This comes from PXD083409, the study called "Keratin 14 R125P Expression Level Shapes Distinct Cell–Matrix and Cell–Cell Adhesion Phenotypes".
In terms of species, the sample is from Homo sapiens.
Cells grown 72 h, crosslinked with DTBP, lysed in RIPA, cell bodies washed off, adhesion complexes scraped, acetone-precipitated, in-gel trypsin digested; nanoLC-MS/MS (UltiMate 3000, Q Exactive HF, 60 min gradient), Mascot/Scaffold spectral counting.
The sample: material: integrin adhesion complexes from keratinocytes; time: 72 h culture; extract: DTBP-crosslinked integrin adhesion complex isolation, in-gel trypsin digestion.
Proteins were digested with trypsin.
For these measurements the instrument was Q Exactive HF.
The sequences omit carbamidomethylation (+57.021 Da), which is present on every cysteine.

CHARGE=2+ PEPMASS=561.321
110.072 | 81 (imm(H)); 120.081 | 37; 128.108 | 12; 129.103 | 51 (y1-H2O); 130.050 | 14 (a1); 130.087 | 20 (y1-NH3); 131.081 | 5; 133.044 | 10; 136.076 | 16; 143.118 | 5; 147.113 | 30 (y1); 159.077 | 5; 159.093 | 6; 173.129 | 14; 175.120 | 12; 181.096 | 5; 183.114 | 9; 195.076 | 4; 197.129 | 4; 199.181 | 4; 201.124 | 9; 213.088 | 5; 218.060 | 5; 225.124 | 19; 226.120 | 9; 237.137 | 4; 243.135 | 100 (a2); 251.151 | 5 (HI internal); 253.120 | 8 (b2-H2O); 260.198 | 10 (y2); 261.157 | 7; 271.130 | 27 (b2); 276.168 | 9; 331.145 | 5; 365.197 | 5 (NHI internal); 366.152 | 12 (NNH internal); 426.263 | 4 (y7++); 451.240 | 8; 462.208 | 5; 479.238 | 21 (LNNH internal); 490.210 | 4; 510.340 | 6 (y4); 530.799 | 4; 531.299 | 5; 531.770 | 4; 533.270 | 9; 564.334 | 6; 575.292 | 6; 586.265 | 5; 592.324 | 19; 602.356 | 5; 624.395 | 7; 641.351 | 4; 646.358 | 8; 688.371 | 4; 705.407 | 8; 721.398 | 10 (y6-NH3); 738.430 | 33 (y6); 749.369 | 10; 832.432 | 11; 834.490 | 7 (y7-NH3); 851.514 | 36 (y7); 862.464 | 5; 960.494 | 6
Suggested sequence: (+42.01)-DLLNNHILK - 0.65
Precursor neutral mass: 1120.627 Da